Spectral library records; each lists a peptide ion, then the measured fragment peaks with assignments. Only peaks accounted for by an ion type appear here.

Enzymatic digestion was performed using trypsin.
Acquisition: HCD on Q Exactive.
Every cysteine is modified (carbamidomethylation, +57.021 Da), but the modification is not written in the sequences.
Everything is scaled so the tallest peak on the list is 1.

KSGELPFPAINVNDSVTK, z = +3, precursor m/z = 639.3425
mz 141.102 abund 0.15 "PA-CO internal"; mz 147.112 abund 0.11 "y1"
mz 157.133 abund 0.11 "AI-CO internal"; mz 169.096 abund 0.24 "PA internal"
mz 173.128 abund 0.11 "VT-CO internal"; mz 185.127 abund 0.08 "AI internal"
mz 200.138 abund 0.12 "IN-CO internal"; mz 201.122 abund 0.30 "VT internal"
mz 215.138 abund 0.10 "EL-CO internal"; mz 228.133 abund 0.15 "IN internal"
mz 243.132 abund 0.07 "EL internal"; mz 248.159 abund 0.15 "y2"
mz 282.179 abund 0.08 "PAI internal"; mz 306.670 abund 0.09 "b6^2"
mz 396.223 abund 0.08 "PAIN internal"; mz 428.730 abund 0.18 "b8^2"
mz 434.259 abund 0.12 "y4"; mz 464.247 abund 0.08 "b9^2"
mz 515.281 abund 0.43 "b5"; mz 549.286 abund 0.10 "y5"
mz 570.796 abund 0.07 "y11-NH3^2"; mz 579.310 abund 0.35 "y11^2"
mz 612.338 abund 0.11 "b6"; mz 663.327 abund 0.50 "y6"
mz 731.410 abund 0.10 "a7"; mz 759.400 abund 1.00 "b7"
mz 762.394 abund 0.33 "y7"; mz 859.413 abund 0.10 "y8-NH3"
mz 876.438 abund 0.79 "y8"; mz 927.489 abund 0.71 "b9"
mz 989.521 abund 0.31 "y9"; mz 1040.576 abund 0.10 "b10"
mz 1060.560 abund 0.19 "y10"; mz 1157.609 abund 0.20 "y11"
Assignment confidence: 0.99

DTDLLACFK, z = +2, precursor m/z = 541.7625
mz 84.081 abund 0.16 "K-NH3 immonium"; mz 86.097 abund 1.00 "L/I immonium"
mz 88.039 abund 0.05 "a1"; mz 120.080 abund 0.23 "F immonium"
mz 129.102 abund 0.13 "y1-H2O"; mz 130.086 abund 0.04 "y1-NH3"
mz 147.112 abund 0.07 "y1"; mz 189.086 abund 0.17 "a2"
mz 199.070 abund 0.15 "b2-H2O"; mz 201.122 abund 0.21 "DL-CO internal"
mz 217.081 abund 0.11 "b2"; mz 229.116 abund 0.07 "DL internal"
mz 294.180 abund 0.08 "y2"; mz 314.097 abund 0.12 "b3-H2O"
mz 332.107 abund 0.16 "b3"; mz 454.210 abund 0.09 "y3"
mz 525.246 abund 0.19 "y4"; mz 638.331 abund 0.20 "y5"
mz 751.413 abund 0.07 "y6"; mz 866.438 abund 0.12 "y7"
Assignment confidence: 0.99